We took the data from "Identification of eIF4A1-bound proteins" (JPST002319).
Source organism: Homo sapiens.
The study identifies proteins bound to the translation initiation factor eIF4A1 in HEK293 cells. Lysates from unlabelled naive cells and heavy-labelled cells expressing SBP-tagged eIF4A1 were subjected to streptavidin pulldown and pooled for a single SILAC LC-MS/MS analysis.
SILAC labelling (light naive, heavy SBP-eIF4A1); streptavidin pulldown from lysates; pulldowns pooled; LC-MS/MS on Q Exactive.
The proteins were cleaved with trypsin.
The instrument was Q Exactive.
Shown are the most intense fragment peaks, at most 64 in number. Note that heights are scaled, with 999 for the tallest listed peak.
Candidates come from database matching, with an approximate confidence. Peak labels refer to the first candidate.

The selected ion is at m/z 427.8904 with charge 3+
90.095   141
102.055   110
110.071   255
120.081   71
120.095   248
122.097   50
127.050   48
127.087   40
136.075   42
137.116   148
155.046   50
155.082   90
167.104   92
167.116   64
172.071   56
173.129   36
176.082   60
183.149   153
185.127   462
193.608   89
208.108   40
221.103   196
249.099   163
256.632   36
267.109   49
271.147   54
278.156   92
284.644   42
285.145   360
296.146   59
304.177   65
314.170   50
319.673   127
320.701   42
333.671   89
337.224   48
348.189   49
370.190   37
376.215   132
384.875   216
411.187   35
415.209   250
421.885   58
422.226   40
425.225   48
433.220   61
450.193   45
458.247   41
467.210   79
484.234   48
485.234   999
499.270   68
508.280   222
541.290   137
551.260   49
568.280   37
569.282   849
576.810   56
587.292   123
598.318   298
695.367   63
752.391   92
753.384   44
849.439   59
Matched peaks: 185.127 -> y1; 314.170 -> y2; 485.234 -> y4; 598.318 -> y5; 695.367 -> y6; 348.189 -> y6^2; 752.391 -> y7; 849.439 -> y8; 425.225 -> y8^2; 508.280 -> y9^2; 576.810 -> y10^2; 384.875 -> y10^3; 267.109 -> b2; 433.220 -> b3; 587.292 -> b5; 167.116 -> y1-H2O; 411.187 -> y3-NH3; 499.270 -> y9-H2O^2; 249.099 -> b2-H2O; 415.209 -> b3-H2O; 208.108 -> b3-H2O^2; 256.632 -> b4-H2O^2; 569.282 -> b5-H2O; 285.145 -> b5-H2O^2; 333.671 -> b6-H2O^2; 102.055 -> a1; 421.885 -> precursor-H2O^3; 127.087 -> internal PG-CO; 155.082 -> internal PG; 172.071 -> internal GN; 304.177 -> internal HR[+10.0083]; 458.247 -> internal HR[+10.0083]PG; 110.071 -> imm. H
Best match: EHR[+10.0083]PGPIGNER[+10.0083], probability 0.99
Modifications: a heavy SILAC label on R3 and a heavy SILAC label on R11
Mass error: +0.4 ppm
Protein: Protein PRRC2B (PRRC2B, Q5JSZ5)
Protein positions: 1736-1746
Species: Homo sapiens
Measured neutral mass: 1280.649 Da